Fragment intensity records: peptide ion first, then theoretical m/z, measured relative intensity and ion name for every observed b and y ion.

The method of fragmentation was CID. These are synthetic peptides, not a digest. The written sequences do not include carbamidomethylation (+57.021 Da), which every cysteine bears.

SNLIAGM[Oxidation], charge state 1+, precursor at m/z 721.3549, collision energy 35
	[202.082 2] = b2
	[223.075 5] = y2
	[294.112 32] = y3
	[315.166 46] = b3
	[407.196 26] = y4
	[428.250 42] = b4
	[499.287 66] = b5
	[520.280 17] = y5
	[556.309 100] = b6
	[634.323 2] = y6

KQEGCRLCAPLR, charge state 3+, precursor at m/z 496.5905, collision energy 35
	[175.119 2] = y1
	[222.116 1] = b4^2
	[257.161 1] = b2
	[385.256 3] = y3
	[386.203 2] = b3
	[443.225 2] = b4
	[456.293 3] = y4
	[523.273 2] = y8^2
	[552.258 20] = b9^2
	[603.255 3] = b5
	[616.324 100] = y5
	[657.326 9] = b11^2
	[680.335 62] = y11^2
	[729.408 2] = y6

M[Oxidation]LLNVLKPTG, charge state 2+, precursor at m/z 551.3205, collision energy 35
	[177.087 3] = y2
	[261.127 21] = b2
	[274.140 92] = y3
	[374.211 43] = b3
	[402.235 71] = y4
	[421.261 1] = y8^2
	[463.281 5] = b8^2
	[488.254 16] = b4
	[513.804 12] = b9^2
	[515.319 56] = y5
	[587.322 55] = b5
	[614.387 17] = y6
	[700.406 85] = b6
	[728.430 63] = y7
	[828.501 100] = b7
	[841.514 38] = y8
	[954.598 2] = y9

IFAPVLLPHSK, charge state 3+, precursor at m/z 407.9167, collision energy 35
	[147.113 5] = y1
	[234.145 14] = y2
	[261.160 31] = b2
	[291.174 4] = y5^2
	[332.197 9] = b3
	[347.716 3] = y6^2
	[371.204 2] = y3
	[397.250 3] = y7^2
	[445.777 49] = y8^2
	[468.257 48] = y4
	[481.295 100] = y9^2
	[494.803 5] = b9^2
	[528.318 10] = b5
	[554.829 34] = y10^2
	[581.341 10] = y5
	[641.402 27] = b6
	[694.425 6] = y6
	[754.486 2] = b7
	[793.493 2] = y7

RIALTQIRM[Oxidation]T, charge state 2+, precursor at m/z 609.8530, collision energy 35
	[267.101 7] = y2
	[476.806 33] = b8^2
	[536.286 53] = y4
	[550.324 100] = b9^2
	[796.504 7] = b7
	[952.605 20] = b8

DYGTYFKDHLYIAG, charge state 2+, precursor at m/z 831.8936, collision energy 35
	[279.098 5] = b2
	[336.119 3] = b3
	[423.224 3] = y4
	[437.167 10] = b4
	[438.200 3] = b7^2
	[458.748 1] = y8^2
	[536.308 1] = y5
	[564.243 7] = b9^2
	[600.230 8] = b5
	[613.814 2] = y10^2
	[620.785 16] = b10^2
	[664.338 3] = y11^2
	[673.367 3] = y6
	[692.848 22] = y12^2
	[702.317 36] = b11^2
	[747.298 7] = b6
	[758.859 100] = b12^2
	[774.380 26] = y13^2
	[788.394 4] = y7
	[794.378 73] = b13^2
	[875.393 2] = b7
	[916.489 6] = y8
	[990.420 5] = b8
	[1063.557 10] = y9
	[1127.479 9] = b9
	[1226.620 5] = y10
	[1240.563 17] = b10
	[1403.627 7] = b11

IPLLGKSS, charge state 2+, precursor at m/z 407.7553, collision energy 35
	[193.082 2] = y2
	[211.144 15] = b2
	[302.687 4] = y6^2
	[324.228 9] = b3
	[351.213 100] = y7^2
	[355.234 2] = b7^2
	[378.198 13] = y4
	[437.312 4] = b4
	[491.282 13] = y5
	[604.366 32] = y6
	[622.429 4] = b6
	[701.419 14] = y7

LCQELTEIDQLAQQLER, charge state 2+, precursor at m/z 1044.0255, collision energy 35
	[304.162 4] = y2
	[402.181 2] = b3
	[417.246 16] = y3
	[531.223 8] = b4
	[545.304 29] = y4
	[550.788 1] = y9^2
	[644.307 11] = b5
	[673.363 45] = y5
	[744.400 88] = y6
	[745.355 40] = b6
	[857.484 44] = y7
	[874.398 18] = b7
	[907.468 8] = y15^2
	[985.543 32] = y8
	[987.482 35] = b8
	[1100.569 100] = y9
	[1102.509 24] = b9
	[1213.654 58] = y10
	[1230.567 15] = b10
	[1342.696 38] = y11
	[1343.651 59] = b11
	[1414.688 26] = b12
	[1443.744 41] = y12
	[1542.747 15] = b13
	[1556.828 11] = y13
	[1670.805 12] = b14
	[1685.870 6] = y14
	[1783.890 10] = b15
	[1813.929 2] = y15
	[1912.932 10] = b16

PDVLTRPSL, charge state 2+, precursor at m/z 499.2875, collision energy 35
	[213.087 69] = b2
	[219.134 8] = y2
	[312.155 58] = b3
	[316.187 35] = y3
	[341.698 6] = b6^2
	[390.224 6] = b7^2
	[393.248 4] = y7^2
	[425.239 49] = b4
	[433.740 53] = b8^2
	[450.761 1] = y8^2
	[472.288 33] = y4
	[526.287 8] = b5
	[573.336 100] = y5
	[682.388 47] = b6
	[686.420 89] = y6
	[779.441 11] = b7
	[785.488 69] = y7
	[866.473 12] = b8
	[900.515 19] = y8

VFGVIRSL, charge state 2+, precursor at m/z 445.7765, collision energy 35
	[219.134 40] = y2
	[247.144 35] = b2
	[304.166 8] = b3
	[375.235 25] = y3
	[380.229 11] = b7^2
	[396.242 7] = y7^2
	[403.234 23] = b4
	[488.319 49] = y4
	[516.318 4] = b5
	[587.388 6] = y5
	[644.409 100] = y6
	[672.419 4] = b6
	[759.451 5] = b7
	[791.477 5] = y7

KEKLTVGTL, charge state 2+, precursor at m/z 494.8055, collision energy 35
	[233.150 29] = y2
	[258.145 18] = b2
	[290.171 24] = y3
	[386.240 18] = b3
	[389.239 18] = y4
	[429.258 53] = b8^2
	[499.324 12] = b4
	[600.372 35] = b5
	[603.371 18] = y6
	[699.440 82] = b6
	[731.466 47] = y7
	[756.461 35] = b7
	[857.509 24] = b8
	[860.509 100] = y8

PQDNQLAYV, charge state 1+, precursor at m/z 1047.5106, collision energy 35
	[341.146 26] = b3
	[455.188 29] = b4
	[583.247 53] = b5
	[593.329 1] = y5
	[696.331 52] = b6
	[707.372 3] = y6
	[767.368 63] = b7
	[930.432 100] = b8

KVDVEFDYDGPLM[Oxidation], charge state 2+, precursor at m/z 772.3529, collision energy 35
	[279.137 6] = y2
	[343.198 6] = b3
	[376.190 33] = y3
	[433.212 54] = y4
	[442.266 27] = b4
	[548.238 48] = y5
	[556.251 4] = b9^2
	[571.309 48] = b5
	[633.288 8] = b11^2
	[689.830 31] = b12^2
	[711.302 58] = y6
	[718.377 100] = b6
	[826.329 69] = y7
	[833.404 69] = b7
	[973.397 60] = y8
	[996.467 75] = b8
	[1102.440 42] = y9
	[1111.494 81] = b9
	[1168.516 50] = b10
	[1201.508 10] = y10
	[1265.568 8] = b11
	[1316.535 10] = y11
	[1378.652 90] = b12

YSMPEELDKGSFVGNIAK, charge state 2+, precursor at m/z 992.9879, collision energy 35
	[331.234 2] = y3
	[445.277 6] = y4
	[502.298 18] = y5
	[568.309 2] = y11^2
	[575.758 4] = b10^2
	[601.367 10] = y6
	[608.238 2] = b5
	[624.851 4] = y12^2
	[689.372 10] = y13^2
	[692.808 10] = b12^2
	[737.281 4] = b6
	[742.342 2] = b13^2
	[748.435 12] = y7
	[753.894 4] = y14^2
	[770.853 6] = b14^2
	[802.420 100] = y15^2
	[827.875 22] = b15^2
	[835.467 20] = y8
	[850.365 8] = b7
	[867.940 55] = y16^2
	[884.417 10] = b16^2
	[892.489 59] = y9
	[911.456 22] = y17^2
	[919.935 24] = b17^2
	[965.392 33] = b8
	[1020.584 47] = y10
	[1093.487 6] = b9
	[1135.611 33] = y11
	[1150.509 8] = b10
	[1237.541 8] = b11
	[1248.695 20] = y12
	[1377.737 14] = y13
	[1384.609 12] = b12
	[1483.677 14] = b13
	[1506.780 2] = y14
	[1540.699 6] = b14
	[1603.833 16] = y15
	[1654.742 4] = b15
	[1767.826 10] = b16
	[1838.863 8] = b17